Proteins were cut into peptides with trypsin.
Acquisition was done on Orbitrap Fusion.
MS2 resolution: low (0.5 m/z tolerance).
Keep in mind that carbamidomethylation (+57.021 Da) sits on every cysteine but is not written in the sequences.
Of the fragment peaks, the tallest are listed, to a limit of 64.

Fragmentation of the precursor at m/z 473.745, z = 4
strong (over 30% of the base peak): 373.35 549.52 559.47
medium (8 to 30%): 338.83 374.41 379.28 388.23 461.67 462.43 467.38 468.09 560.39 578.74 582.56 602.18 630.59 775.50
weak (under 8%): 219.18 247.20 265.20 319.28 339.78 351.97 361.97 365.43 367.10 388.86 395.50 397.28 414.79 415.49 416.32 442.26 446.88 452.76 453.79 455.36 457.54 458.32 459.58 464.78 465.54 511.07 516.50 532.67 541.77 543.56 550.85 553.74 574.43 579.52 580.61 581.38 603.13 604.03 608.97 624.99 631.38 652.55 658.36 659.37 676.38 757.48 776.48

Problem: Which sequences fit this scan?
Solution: FVDKVSVPQTDM[+15.9949]RPEK (firm)

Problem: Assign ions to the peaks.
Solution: 219.18 (a2), 247.20 (b2), 338.83 (b6++ or y5++), 373.35 (y3), 374.41 (y3 13C), 388.23 (b7++), 549.52 (y14+++), 559.47 (y9++), 582.56 (y15+++), 775.50 (b7), 776.48 (b7 13C)

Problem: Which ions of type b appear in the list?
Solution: b2 and b7.